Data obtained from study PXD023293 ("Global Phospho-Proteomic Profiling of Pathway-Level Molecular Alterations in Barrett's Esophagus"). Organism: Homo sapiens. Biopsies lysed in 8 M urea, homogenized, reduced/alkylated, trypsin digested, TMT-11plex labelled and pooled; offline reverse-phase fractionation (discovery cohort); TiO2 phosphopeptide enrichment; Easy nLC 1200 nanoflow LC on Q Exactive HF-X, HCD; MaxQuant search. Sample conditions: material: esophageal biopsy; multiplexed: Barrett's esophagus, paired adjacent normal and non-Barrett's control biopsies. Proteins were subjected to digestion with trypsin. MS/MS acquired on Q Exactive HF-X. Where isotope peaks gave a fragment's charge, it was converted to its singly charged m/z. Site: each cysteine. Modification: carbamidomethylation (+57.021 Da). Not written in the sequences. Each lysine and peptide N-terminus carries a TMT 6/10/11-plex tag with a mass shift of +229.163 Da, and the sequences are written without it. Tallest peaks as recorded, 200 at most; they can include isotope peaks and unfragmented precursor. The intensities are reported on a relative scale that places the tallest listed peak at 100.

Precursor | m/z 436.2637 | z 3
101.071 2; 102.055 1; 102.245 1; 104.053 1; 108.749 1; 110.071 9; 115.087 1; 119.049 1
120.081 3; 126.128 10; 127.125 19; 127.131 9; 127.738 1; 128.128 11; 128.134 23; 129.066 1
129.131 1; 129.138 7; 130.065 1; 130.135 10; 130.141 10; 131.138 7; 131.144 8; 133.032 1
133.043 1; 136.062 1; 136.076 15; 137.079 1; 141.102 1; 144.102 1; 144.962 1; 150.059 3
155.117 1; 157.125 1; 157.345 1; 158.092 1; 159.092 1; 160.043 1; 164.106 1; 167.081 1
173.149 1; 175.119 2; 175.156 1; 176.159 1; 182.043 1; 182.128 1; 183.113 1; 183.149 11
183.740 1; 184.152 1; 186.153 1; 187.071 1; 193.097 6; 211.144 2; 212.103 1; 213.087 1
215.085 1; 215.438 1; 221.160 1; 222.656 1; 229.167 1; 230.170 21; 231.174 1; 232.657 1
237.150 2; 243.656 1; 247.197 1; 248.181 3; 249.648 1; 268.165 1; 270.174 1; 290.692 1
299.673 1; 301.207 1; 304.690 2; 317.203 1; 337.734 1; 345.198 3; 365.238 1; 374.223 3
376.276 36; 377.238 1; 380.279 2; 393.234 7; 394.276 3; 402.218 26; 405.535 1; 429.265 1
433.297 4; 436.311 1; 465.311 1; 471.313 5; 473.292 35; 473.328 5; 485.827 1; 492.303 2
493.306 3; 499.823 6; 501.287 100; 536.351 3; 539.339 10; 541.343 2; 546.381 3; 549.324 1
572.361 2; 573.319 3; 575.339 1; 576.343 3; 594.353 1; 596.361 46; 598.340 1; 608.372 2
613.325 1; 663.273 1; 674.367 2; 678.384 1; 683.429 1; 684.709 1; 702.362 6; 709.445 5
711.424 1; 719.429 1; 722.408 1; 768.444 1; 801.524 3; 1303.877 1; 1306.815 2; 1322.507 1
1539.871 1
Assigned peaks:
m/z 501.287: b3
m/z 596.361: y3
m/z 376.276: y1
m/z 473.292: a3
m/z 402.218: b2
m/z 128.134: tag reporter
m/z 230.170: cleaved tag
m/z 127.125: tag reporter
m/z 136.076: immonium Y
m/z 128.128: tag reporter
m/z 183.149: PI-CO internal
m/z 126.128: tag reporter
m/z 130.135: tag reporter
m/z 130.141: tag reporter
m/z 539.339: y2
m/z 127.131: tag reporter
m/z 131.144: tag reporter
m/z 129.138: tag reporter
m/z 131.138: tag reporter
m/z 709.445: y4
m/z 345.198: b1
m/z 374.223: a2
m/z 211.144: PI internal
m/z 268.165: PIG internal
m/z 711.424: b5
m/z 683.429: a5
m/z 137.079: immonium Y isotope
m/z 270.174: y2++
m/z 598.340: b4
m/z 317.203: a1
m/z 231.174: cleaved tag isotope
m/z 768.444: b6
m/z 129.131: tag reporter
m/z 184.152: PI-CO internal isotope
Candidate: DGVPIGYK
Conf.: 99%
Other contenders: none found
Chemical formula: C55[13C]8H101N11[15N]2O16
Theoretical neutral mass: 1305.7698 Da
Intensity explained: 76%
Backbone bonds with an ion: 7 of 7
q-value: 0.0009
From protein: Peptidyl-prolyl cis-trans isomerase H (PPIH, O43447)
Protein positions: 54-61
Measured neutral mass: 1305.769 Da